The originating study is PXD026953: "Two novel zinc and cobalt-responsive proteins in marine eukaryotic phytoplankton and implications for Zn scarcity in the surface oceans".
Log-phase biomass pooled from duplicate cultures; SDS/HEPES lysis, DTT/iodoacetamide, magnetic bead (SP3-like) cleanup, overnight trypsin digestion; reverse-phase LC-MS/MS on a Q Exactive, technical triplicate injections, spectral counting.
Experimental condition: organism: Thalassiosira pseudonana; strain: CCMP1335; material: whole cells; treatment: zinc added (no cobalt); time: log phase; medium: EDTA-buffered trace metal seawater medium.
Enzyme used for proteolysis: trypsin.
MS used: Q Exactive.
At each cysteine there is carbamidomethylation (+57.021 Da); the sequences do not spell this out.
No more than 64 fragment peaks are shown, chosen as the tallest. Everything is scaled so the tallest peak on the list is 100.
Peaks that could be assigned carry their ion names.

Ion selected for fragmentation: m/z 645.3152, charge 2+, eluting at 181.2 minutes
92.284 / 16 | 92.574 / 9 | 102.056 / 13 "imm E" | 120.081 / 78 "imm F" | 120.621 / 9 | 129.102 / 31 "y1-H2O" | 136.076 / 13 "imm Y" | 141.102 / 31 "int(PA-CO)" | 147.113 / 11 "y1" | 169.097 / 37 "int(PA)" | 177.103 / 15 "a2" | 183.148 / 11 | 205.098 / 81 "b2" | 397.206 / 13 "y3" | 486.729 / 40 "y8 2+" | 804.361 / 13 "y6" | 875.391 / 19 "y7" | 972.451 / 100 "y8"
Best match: FGLPAMFESYK
Reliability: confident
Modifications: none
Calculated monoisotopic mass: 1288.6162 Da
Share of listed intensity explained: 92%
Order taken from the database: F1-G2, M6-E8, S9-Y10